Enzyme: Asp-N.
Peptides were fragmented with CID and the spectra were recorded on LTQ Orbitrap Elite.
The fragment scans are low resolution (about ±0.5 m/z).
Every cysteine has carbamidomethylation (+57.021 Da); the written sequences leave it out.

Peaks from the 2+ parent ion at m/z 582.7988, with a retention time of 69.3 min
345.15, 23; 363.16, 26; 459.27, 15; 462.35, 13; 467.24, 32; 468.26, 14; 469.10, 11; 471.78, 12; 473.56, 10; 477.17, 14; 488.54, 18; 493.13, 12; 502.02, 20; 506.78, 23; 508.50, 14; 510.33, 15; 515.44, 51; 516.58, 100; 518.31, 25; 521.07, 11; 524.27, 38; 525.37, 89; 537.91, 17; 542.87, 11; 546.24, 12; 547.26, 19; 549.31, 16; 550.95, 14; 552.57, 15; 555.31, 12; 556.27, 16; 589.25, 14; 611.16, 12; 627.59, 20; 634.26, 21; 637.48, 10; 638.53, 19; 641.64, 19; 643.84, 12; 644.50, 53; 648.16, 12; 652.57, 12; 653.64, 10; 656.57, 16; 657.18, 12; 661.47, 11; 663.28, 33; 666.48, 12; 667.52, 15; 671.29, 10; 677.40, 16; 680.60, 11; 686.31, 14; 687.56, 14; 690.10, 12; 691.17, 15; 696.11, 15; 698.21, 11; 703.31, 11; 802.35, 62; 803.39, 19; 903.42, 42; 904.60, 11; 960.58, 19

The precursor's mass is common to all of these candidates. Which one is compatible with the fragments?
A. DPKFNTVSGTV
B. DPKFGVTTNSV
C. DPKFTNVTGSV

C, which is DPKFTNVTGSV. Series b and y, matched ions: 10 for A, 8 for B and 12 for C.

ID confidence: very strong
Peaks accounted for: y10²⁺ = 525.37, b7 = 802.35, b8 = 903.42, b10²⁺ = 524.27, y4 = 363.16, y4-H2O = 345.15, b7 13C = 803.39, y7 = 677.40, b5 = 589.25, b6-NH3 = 686.31, y5 = 462.35, b8 13C = 904.60, b6 = 703.31